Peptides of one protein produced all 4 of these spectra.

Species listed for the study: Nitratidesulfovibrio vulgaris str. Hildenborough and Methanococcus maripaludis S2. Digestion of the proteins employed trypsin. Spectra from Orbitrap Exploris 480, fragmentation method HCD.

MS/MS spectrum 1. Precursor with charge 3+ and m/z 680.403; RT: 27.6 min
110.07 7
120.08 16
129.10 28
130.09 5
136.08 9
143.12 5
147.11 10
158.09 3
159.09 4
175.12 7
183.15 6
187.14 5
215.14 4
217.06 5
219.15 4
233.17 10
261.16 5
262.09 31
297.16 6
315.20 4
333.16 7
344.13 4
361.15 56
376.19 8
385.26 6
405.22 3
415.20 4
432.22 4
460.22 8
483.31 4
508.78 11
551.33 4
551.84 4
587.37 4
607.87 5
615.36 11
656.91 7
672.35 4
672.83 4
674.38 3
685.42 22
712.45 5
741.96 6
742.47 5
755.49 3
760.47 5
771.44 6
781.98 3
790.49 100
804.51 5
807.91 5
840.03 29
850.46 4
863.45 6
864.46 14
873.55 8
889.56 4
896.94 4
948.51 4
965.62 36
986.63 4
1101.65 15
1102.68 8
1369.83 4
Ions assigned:
* 110.07 = Imm-H
* 158.09 = y1-NH3
* 175.12 = y1
* 262.09 = b2
* 297.16 = b3-CH4SO
* 333.16 = a3
* 344.13 = b3-NH3
* 361.15 = b3
* 385.26 = y3
* 405.22 = internal GPIH
* 460.22 = b4
* 483.31 = y8++
* 551.84 = y9++
* 615.36 = internal PIGPIH
* 656.91 = y11++
* 685.42 = y12++
* 741.96 = y13++
* 755.49 = y6
* 781.98 = y14-NH3++
* 790.49 = y14++
* 840.03 = y15++
* 889.56 = y16++
* 965.62 = y8
* 1102.68 = y9
* 1369.83 = y12
Potential peptides:
  M[+15.9949]NVVPIGPIHPILKEPLR (very strong, 99%)

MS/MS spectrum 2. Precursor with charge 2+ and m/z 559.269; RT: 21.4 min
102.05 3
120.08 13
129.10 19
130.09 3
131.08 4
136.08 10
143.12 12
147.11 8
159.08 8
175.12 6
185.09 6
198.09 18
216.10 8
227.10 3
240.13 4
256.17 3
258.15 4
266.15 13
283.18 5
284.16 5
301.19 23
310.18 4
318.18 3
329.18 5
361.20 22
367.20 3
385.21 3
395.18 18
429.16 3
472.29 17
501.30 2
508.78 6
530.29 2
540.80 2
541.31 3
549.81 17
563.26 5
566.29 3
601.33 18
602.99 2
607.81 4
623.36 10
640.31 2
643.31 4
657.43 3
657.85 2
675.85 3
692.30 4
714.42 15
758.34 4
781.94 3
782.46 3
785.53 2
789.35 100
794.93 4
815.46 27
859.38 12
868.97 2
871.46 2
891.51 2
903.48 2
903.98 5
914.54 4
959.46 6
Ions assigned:
* 102.05 = Imm-E
* 131.08 = a2
* 159.08 = b2
* 175.12 = y1
* 198.09 = b3-H2O
* 216.10 = b3
* 240.13 = internal SGI-H2O
* 258.15 = internal SGI
* 301.19 = a4
* 329.18 = b4
* 361.20 = y2
* 395.18 = y6++
* 429.16 = internal PESD
* 563.26 = y4
* 692.30 = y5
* 789.35 = y6
* 959.46 = y8
Potential peptides:
  ASGIPESDWR (very strong, 99%)

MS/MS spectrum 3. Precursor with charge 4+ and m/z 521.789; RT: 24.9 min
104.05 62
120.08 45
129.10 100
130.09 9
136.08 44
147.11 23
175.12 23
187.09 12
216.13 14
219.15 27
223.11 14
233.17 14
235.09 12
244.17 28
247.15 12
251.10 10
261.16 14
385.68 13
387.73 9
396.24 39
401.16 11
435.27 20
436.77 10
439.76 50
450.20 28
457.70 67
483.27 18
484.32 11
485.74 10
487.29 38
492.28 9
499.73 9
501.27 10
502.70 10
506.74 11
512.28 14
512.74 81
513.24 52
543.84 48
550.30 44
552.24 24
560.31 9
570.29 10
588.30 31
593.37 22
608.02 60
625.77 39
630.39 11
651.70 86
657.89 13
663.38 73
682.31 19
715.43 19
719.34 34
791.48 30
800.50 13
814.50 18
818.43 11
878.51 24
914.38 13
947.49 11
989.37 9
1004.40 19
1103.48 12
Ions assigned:
* 104.05 = Imm-M
* 175.12 = y1
* 235.09 = a2
* 385.68 = b6++
* 436.77 = y7++
* 450.20 = b7++
* 487.29 = y8++
* 499.73 = b8++
* 543.84 = y9++
* 593.37 = y10++
* 608.02 = y15+++
* 651.70 = y16+++
* 657.89 = y11++
Potential peptides:
  MMVRHDEVLTSVELIRR (strong, 90%)
Further peaks fit a co-eluting peptide: YSKLDLFR (2+), giving b2 251.10, y3 435.27, b4 492.28, y4 550.30, y5 663.38, y6 791.48, y7 878.51

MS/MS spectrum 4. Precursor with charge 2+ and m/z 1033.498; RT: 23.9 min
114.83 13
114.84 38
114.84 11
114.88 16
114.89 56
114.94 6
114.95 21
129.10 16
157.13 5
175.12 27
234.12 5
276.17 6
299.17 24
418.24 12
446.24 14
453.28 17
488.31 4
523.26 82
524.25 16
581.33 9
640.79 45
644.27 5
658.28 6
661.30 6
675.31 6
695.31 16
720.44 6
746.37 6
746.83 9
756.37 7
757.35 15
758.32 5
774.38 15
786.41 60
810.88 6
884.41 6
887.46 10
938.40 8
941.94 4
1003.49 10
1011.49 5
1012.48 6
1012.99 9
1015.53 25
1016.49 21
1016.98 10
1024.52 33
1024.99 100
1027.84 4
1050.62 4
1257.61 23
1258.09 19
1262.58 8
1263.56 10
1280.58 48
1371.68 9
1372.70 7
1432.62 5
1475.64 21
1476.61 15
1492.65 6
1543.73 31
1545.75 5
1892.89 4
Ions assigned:
* 157.13 = a2
* 175.12 = y1
* 276.17 = internal FK
* 299.17 = b3
* 418.24 = a4
* 446.24 = b4
* 523.26 = y4
* 640.79 = y10++
* 695.31 = y6
* 746.83 = y12++
* 786.41 = b7
* 810.88 = y13++
* 884.41 = y14++
* 938.40 = y8
* 1262.58 = y10-H2O
* 1280.58 = y10
* 1371.68 = b11
* 1475.64 = y12-NH3
* 1492.65 = y12
* 1543.73 = b13
Potential peptides:
  ALNFKPDWRNEGDNYAR (very strong, 99%)

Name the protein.
Energy conserving hydrogenase A large subunit (ehaO, Q6LX90, Methanococcus maripaludis).

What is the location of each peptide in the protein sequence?
MNVVPIGPIHPILKEPLR (1-18), ASGIPESDWR (217-226), ALNFKPDWRNEGDNYAR (234-250), MMVRHDEVLTSVELIRR (251-267).

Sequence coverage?
62 of the 375 residues, or 17%.